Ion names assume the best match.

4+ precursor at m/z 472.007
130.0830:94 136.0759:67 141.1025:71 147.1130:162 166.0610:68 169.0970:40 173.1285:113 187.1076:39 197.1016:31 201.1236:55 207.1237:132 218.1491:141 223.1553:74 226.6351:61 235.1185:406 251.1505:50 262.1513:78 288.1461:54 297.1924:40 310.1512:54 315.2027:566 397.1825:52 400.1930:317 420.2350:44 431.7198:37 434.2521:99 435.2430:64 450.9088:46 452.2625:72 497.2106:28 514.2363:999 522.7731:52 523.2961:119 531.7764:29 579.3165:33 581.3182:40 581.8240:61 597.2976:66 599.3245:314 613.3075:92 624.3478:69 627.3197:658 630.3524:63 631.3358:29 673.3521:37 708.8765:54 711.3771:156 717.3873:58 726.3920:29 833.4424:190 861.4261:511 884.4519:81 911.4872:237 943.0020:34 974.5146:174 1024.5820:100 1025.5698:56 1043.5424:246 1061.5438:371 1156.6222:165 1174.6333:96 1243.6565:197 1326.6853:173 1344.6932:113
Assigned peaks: 147.1130 -> y1, 218.1491 -> y2, 315.2027 -> y3, 452.2625 -> y4, 226.6351 -> y4(2+), 523.2961 -> y5, 262.1513 -> y5(2+), 624.3478 -> y6, 711.3771 -> y7, 911.4872 -> y9, 1024.5820 -> y10, 581.3182 -> y11(2+), 420.2350 -> y12(3+), 400.1930 -> b4, 514.2363 -> b5, 627.3197 -> b6, 861.4261 -> b8, 974.5146 -> b9, 1061.5438 -> b10, 1174.6333 -> b11, 631.3358 -> b12(2+), 717.3873 -> b14(2+), 201.1236 -> y2-NH3, 297.1924 -> y3-H2O, 434.2521 -> y4-H2O, 435.2430 -> y4-NH3, 497.2106 -> b5-NH3, 1043.5424 -> b10-H2O, 522.7731 -> b10-NH3(2+), 1156.6222 -> b11-H2O, 579.3165 -> b11-NH3(2+), 1243.6565 -> b12-H2O, 1344.6932 -> b13-H2O, 673.3521 -> b13-NH3(2+), 708.8765 -> b14-NH3(2+), 599.3245 -> a6, 833.4424 -> a8, 943.0020 -> parent(2+), 141.1025 -> int PA-CO, 169.0970 -> int PA, 207.1237 -> int PH-CO, 223.1553 -> int HI-CO, 235.1185 -> int PH, 251.1505 -> int HI, 310.1512 -> int TAH, 397.1825 -> int STAH
Candidate: RAGDNIPHISLSTAHPAK
Est. probability: 0.99
PTMs: none
Formula: C81H133N27O25
Share of listed intensity explained: 86%
Cleavages seen: 14 of 17
Protein: Threonine synthase (SMACR_08873, A0A8S8ZFR0)
Position in protein: 472-489
Taxon: Sordaria macrospora

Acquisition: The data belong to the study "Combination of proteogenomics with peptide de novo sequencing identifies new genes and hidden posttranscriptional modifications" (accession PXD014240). Taxonomy: Sordaria macrospora. Sample conditions: strain: R19027 (wild type); genotype: wild type; genome: PRJNA391581; material: mycelium; time: 7 days; medium: BMM liquid medium; method: trypsin digestion, pH 8. The peptides result from digestion with trypsin.